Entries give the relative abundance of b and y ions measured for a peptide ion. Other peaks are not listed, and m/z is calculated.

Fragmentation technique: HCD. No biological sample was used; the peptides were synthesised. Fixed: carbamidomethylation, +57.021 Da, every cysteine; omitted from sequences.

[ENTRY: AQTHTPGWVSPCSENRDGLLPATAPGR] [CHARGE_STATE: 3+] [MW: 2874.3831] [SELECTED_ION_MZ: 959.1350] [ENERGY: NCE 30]
mz	INTENSITY	ion
175.119	3	y1
200.103	10	b2
301.151	3	b3
329.193	7	y3
438.210	23	b4
539.257	77	b5
669.368	20	y7
879.411	3	b8
905.947	13	y17++
949.463	17	y18++
952.557	17	y10
978.479	3	b9
998.997	10	y19++
1120.547	7	y21++
1169.074	100	y22++
1219.598	13	y23++
//

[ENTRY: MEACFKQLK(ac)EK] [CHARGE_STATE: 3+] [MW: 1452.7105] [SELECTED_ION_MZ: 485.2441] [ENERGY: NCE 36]
mz	INTENSITY	ion
147.113	69	y1
261.090	36	b2
276.155	33	y2
332.127	6	b3
408.253	6	y6++
446.261	100	y3
481.787	7	y7++
559.345	87	y4
561.802	78	y8++
597.321	65	y9++
661.842	24	y10++
687.404	93	y5
815.499	80	y6
962.567	69	y7
1122.598	22	y8
//

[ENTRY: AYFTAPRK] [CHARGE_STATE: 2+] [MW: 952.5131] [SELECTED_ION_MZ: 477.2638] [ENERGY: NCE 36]
mz	INTENSITY	ion
147.113	11	y1
235.108	30	b2
236.156	2	y4++
286.679	2	y5++
303.214	2	y2
360.214	7	y6++
382.176	1	b3
400.267	24	y3
441.745	1	y7++
471.304	43	y4
572.352	100	y5
719.420	91	y6
882.483	4	y7
//

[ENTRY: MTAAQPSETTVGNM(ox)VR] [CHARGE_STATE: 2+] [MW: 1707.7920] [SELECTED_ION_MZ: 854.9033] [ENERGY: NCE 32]
mz	INTENSITY	ion
175.119	2	y1
233.095	10	b2
274.187	2	y2
304.133	20	b3
375.170	22	b4
503.228	7	b5
592.287	13	y5
603.793	9	y11++
691.356	7	y6
792.403	8	y7
893.451	10	y8
1022.494	4	y9
1109.526	7	y10
1206.578	100	y11
1334.637	4	y12
1405.674	4	y13
//

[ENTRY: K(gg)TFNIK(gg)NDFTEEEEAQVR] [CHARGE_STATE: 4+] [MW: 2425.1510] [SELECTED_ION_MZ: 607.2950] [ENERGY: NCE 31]
mz	INTENSITY	ion
175.119	35	y1
274.187	31	y2
344.193	16	b2
402.246	42	y3
473.283	100	y4
480.767	6	b6++
491.261	14	b3
595.302	10	b8++
602.326	98	y5
605.304	33	b4
668.836	7	b9++
718.388	36	b5
731.368	65	y6
783.881	12	b11++
848.402	15	b12++
860.411	43	y7
912.924	9	b13++
989.453	9	y8
//

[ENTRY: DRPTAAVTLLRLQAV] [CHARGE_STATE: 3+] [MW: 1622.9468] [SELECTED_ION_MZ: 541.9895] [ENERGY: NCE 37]
mz	INTENSITY	ion
118.086	22	y1
189.123	18	y2
272.135	9	b2
306.659	6	b6++
541.273	28	b5
542.348	9	y10++
586.367	20	y5
597.851	19	b11++
612.310	100	b6
654.393	9	b12++
699.451	56	y6
711.378	38	b7
718.423	29	b13++
753.941	10	b14++
913.583	41	y8
925.510	5	b9
//

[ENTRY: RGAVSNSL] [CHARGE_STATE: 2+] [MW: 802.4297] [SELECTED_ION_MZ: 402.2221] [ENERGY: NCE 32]
mz	INTENSITY	ion
132.102	40	y1
219.134	27	y2
236.137	1	b5++
285.167	19	b3
336.675	2	b7++
384.235	61	b4
471.267	47	b5
585.310	100	b6
672.342	34	b7
//

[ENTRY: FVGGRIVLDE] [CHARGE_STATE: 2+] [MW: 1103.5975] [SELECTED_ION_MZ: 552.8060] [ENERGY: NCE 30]
mz	INTENSITY	ion
148.060	9	y1
247.144	19	b2
263.087	15	y2
365.224	2	b7++
376.171	4	y3
479.272	5	y9++
630.372	4	b6
729.441	17	b7
801.446	3	y7
842.525	21	b8
858.468	100	y8
957.552	18	b9
//

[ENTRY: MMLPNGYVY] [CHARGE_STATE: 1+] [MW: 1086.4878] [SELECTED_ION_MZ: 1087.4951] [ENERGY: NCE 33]
mz	INTENSITY	ion
263.088	52	b2
281.150	12	y2
376.172	16	b3
473.225	3	b4
712.330	100	y6
807.353	11	b7
825.414	16	y7
906.421	4	b8
//

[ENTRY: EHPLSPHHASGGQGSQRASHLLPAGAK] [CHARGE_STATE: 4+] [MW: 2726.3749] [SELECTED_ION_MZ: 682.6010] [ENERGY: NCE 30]
mz	INTENSITY	ion
147.113	2	y1
267.109	35	b2
275.171	2	y3
443.261	9	y5
468.228	3	b8++
503.746	2	b9++
644.005	9	y20+++
689.691	4	y21+++
722.042	9	y22+++
751.053	9	y23+++
788.747	3	y24+++
789.429	2	y16++
798.389	3	b7
817.940	3	y17++
821.098	100	y25+++
861.456	12	y18++
896.974	13	y19++
965.504	4	y20++
//

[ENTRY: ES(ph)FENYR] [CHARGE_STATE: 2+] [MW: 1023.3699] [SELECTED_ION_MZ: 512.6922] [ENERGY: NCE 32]
mz	INTENSITY	ion
175.119	27	y1
297.048	3	b2
338.182	44	y2
364.672	1	y5++
452.225	96	y3
581.268	100	y4
728.336	20	y5
895.335	1	y6
//